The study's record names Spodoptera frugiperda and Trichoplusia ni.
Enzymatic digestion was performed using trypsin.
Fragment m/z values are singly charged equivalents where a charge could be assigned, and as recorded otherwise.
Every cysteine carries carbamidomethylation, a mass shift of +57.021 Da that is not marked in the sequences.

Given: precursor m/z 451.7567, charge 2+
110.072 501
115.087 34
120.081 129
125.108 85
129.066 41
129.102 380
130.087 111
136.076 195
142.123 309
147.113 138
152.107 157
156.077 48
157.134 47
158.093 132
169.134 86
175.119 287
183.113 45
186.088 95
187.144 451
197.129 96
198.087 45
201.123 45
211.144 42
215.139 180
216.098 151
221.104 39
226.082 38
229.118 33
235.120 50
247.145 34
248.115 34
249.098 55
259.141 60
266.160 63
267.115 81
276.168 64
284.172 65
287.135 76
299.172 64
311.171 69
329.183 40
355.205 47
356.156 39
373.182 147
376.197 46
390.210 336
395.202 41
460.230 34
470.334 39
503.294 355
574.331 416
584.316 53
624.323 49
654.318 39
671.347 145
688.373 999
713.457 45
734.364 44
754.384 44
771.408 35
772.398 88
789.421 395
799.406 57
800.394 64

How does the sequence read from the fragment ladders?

Precursor at m/z 451.7567 and 2+, hence neutral mass 901.499 Da.

Stepping through the y ions from the C-terminus, beginning from water plus a proton (19.018):
y1 175.119: +156.101 = R
y2 276.168: +101.049 = T
y3 390.210: +114.042 = N
y4 503.294: +113.084 = L/I
y5 574.331: +71.037 = A
y6 688.373: +114.042 = N
y7 789.421: +101.048 = T
Step from the final y ion to the whole peptide (MH+): 113.09 = L/I

b ladder, starting at 1.007 for a proton, read from the N-terminus:
b2 215.139: +214.132 = perhaps L/I + T (order unknown)
b3 329.183: +114.044 = N

Peptide match LTNAINTR; calc. mass 901.498 Da. The ladders do not distinguish L from I.

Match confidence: 99%
Peak identities: 158.093 y1-NH3+, 175.119 y1+, 186.088 NA internal, 187.144 a2+, 197.129 b2-H2O+, 198.087 TN-H2O internal, 215.139 b2+, 216.098 TN internal, 259.141 y2-NH3+, 276.168 y2+, 287.135 TNA internal, 299.172 NAI internal, 311.171 b3-H2O+, 329.183 b3+, 373.182 y3-NH3+, 390.210 y3+, 503.294 y4+, 574.331 y5+, 671.347 y6-NH3+, 688.373 y6+, 771.408 y7-H2O+, 772.398 y7-NH3+, 789.421 y7+